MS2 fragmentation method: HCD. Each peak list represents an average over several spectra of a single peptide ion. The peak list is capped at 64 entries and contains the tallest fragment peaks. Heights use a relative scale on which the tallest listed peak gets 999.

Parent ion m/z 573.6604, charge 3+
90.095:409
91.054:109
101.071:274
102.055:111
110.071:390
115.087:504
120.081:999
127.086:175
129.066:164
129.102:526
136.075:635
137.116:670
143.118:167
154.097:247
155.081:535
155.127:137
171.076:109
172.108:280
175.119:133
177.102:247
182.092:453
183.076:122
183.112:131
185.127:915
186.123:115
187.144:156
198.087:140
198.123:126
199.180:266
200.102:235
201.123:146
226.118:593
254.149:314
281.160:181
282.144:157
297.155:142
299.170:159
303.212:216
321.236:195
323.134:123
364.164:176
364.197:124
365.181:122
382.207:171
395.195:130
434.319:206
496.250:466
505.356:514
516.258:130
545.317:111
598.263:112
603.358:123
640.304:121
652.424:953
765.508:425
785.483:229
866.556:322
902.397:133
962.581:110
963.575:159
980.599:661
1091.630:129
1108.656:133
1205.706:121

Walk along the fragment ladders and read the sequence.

The precursor ion (m/z 573.6604, charge 3+) has a neutral mass of 1717.959 Da.

For the y series, read from the C-terminus and start from water plus a proton (19.018):
y1 185.127: +166.109 = R(+10.01)
y2 321.236: +136.109 = K(+8.01)
y3 434.319: +113.083 = L/I
y4 505.356: +71.037 = A
y5 652.424: +147.068 = F
y6 765.508: +113.084 = L/I
y7 866.556: +101.048 = T
y8 980.599: +114.043 = N
y9 1108.656: +128.057 = Q
y10 1205.706: +97.050 = P
Last y ion to whole peptide (MH+): 513.26 = an open gap

The b ladder begins at 1.007 (a proton) and is read from the N-terminus:
b2 200.102: +199.095 = a gap that could be A + Q
b3 299.170: +99.068 = V

The complement of y 1205.706 lies 215.10 from b 299.170: a gap that could be N + T, or Q + S

What the steps support is [199.095]V[215.10]PQNTLFALK(+8)R(+10); they leave the rest open. Mass does not tell L from I, so L stands for either.

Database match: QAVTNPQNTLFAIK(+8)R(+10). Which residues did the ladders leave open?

QA weighs 199.096, for the gap of 199.095.
TN weighs 215.091, for the gap of 215.10.
Total: 1717.959 Da calculated, 1717.959 Da from the precursor.

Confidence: 99%
Peak identities: 120.081 immonium F, 652.424 y5, 185.127 y1, 980.599 y8, 226.118 internal PQ, 505.356 y4, 496.250 b5-H2O, 182.092 b2-H2O, 765.508 y6, 866.556 y7, 172.108 a2, 101.071 a1, 200.102 b2, 434.319 y3, 321.236 y2, 281.160 b3-H2O, 382.207 b4-H2O, 299.170 b3, 963.575 y8-NH3, 282.144 b3-NH3, 201.123 internal VT, 1108.656 y9, 183.112 internal VT-H2O, 1091.630 y9-NH3, 198.123 internal PQ-CO, 603.358 y10(2+), 183.076 b2-NH3, 1205.706 y10, 962.581 y8-H2O